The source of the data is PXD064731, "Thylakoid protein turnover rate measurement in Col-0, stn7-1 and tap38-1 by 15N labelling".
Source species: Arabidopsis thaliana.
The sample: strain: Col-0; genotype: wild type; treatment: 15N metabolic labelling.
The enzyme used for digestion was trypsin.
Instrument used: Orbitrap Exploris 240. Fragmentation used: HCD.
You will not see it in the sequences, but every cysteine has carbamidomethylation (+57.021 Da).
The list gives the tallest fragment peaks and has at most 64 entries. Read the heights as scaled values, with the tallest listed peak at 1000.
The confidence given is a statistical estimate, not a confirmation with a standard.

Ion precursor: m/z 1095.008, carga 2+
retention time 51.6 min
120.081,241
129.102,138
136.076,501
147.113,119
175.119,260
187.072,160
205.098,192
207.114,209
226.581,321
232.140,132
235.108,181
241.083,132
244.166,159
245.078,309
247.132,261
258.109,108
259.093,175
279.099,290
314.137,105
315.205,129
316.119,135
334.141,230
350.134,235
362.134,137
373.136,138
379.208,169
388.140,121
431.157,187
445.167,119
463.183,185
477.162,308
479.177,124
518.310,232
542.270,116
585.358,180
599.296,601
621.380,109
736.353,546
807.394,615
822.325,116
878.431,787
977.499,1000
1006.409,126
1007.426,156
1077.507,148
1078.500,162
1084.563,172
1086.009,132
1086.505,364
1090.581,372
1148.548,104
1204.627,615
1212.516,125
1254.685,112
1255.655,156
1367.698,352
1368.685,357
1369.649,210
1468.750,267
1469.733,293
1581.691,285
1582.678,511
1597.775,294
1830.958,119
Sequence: FGQ[+0.9840]EEETYNIVAAHGYFGR (prob. 99%)
Molecular formula: C99H137N25O32 | Cleavages seen: 17 of 18 | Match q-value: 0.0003 | From protein: Photosystem II protein D1 (psbA, P83755) | Location: 239-257
Fragment ions: 120.08 imm. F; 136.08 imm. Y; 175.12 y1+; 187.07 int(GQ[+0.9840]); 205.10 b2+; 232.14 y2+; 241.08 int(Q[+0.9840]E-H2O); 259.09 int(Q[+0.9840]E); 334.14 b3+; 379.21 y3+; 445.17 b4-H2O+; 463.18 b4+; 542.27 y4+; 599.30 y5+; 736.35 y6+; 807.39 y7+; 822.33 b7+; 878.43 y8+; 977.50 y9+; 1086.01 precursor-H2O++; 1086.51 precursor-NH3++; 1090.58 y10+; 1204.63 y11+; 1212.52 b10+; 1367.70 y12+; 1468.75 y13+; 1597.78 y14+